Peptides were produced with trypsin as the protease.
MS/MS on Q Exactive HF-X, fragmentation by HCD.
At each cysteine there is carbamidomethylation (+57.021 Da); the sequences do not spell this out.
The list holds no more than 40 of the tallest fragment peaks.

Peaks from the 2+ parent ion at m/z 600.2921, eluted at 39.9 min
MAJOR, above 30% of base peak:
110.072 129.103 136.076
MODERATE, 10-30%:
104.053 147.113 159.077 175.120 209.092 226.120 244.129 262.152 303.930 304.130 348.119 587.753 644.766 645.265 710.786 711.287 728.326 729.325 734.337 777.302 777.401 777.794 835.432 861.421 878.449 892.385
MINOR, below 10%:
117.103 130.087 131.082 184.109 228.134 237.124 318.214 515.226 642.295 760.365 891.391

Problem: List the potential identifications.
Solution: GTYTDCAIK(carb)K
Chance of being right: 0.90
Competing matches: nothing close

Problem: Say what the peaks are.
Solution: {"y1 +K": 147.11, "y2 +K(carb)": 318.21, "y6": 777.40, "y7 +T": 878.45, "b2 +GT": 159.08, "y1-H2O": 129.10, "y1-NH3": 130.09, "y6-NH3": 760.37, "y7-NH3": 861.42, "b3-H2O": 304.13, "a2": 131.08, "imm. Y": 136.08}